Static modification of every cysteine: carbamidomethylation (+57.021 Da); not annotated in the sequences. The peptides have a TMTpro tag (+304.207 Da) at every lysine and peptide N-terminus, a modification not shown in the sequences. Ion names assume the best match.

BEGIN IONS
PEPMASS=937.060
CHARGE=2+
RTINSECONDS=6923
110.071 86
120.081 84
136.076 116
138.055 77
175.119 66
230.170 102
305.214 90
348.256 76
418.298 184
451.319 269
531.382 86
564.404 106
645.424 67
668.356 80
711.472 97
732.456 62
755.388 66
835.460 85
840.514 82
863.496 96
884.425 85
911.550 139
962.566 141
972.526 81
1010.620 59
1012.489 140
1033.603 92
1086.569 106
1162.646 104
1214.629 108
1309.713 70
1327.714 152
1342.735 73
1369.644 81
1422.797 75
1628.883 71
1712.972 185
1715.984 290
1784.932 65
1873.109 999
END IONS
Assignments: 120.081: imm(F), 305.214: intact tag, 418.298: b1, 451.319: y1, 531.382: b2, 564.404: y2, 645.424: b3, 711.472: y3, 732.456: b4, 840.514: y4, 863.496: b5, 911.550: y5, 962.566: b6, 1010.620: y6, 1033.603: b7, 1162.646: b8, 1309.713: b9, 1342.735: y9, 1422.797: b10, 1873.109: precursor
Top candidate: LINSMVAEFLK
ID confidence: high
Modified residues: only the fixed ones
Molecular formula: C74[13C]14H147N15[15N]4O22S
Calculated monoisotopic mass: 1872.1040 Da
Explained intensity: 58%
Bond coverage: 10 of 10
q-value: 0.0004
Organism: Rattus norvegicus
Observed mass: 1872.105 Da
Probable second peptide in the scan: DFTSEQIDEILQNHTEIVFAR, 3+, precursor 937.15. Ions: 175.119: y1, 668.356: b3, 755.388: b4, 884.425: b5, 972.526: y8, 1012.489: b6, 1086.569: y9, 1214.629: y10, 1327.714: y11, 1369.644: b9

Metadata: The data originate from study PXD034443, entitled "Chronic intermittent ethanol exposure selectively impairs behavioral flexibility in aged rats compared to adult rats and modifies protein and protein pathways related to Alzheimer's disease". Sample origin: Rattus norvegicus. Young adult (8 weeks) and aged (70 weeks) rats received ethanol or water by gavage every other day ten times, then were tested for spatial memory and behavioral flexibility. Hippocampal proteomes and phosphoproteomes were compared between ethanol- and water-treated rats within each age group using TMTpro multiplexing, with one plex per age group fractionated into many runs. For digestion, trypsin was used. Instrument of acquisition: Q Exactive HF.